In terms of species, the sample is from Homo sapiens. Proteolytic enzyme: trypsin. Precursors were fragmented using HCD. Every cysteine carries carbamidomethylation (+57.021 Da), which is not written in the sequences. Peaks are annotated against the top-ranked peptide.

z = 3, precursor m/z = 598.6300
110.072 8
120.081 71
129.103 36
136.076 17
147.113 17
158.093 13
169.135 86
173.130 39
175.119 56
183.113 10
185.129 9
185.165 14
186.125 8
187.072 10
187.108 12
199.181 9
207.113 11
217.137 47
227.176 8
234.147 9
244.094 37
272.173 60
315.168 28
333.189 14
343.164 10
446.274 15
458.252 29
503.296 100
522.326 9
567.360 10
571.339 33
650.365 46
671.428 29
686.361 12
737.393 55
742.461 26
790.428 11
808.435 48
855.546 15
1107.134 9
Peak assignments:
175.119: y1
333.189: y3
446.274: y4
503.296: y5
650.365: y6
737.393: y7
808.435: y8
244.094: b3
158.093: y1-NH3
790.428: y8-H2O
185.129: internal LA
187.072: internal DA
199.181: internal IL-CO
227.176: internal IL
120.081: imm(F)
Leading candidate: GDADQASN[Deamidated]ILASFGLSAR (likely, 65%) / GDADQ[Deamidated]ASNILASFGLSAR (long shot, 20%)
The fragments leave the site open.
From protein: Matrin-3 (MATR3, P43243)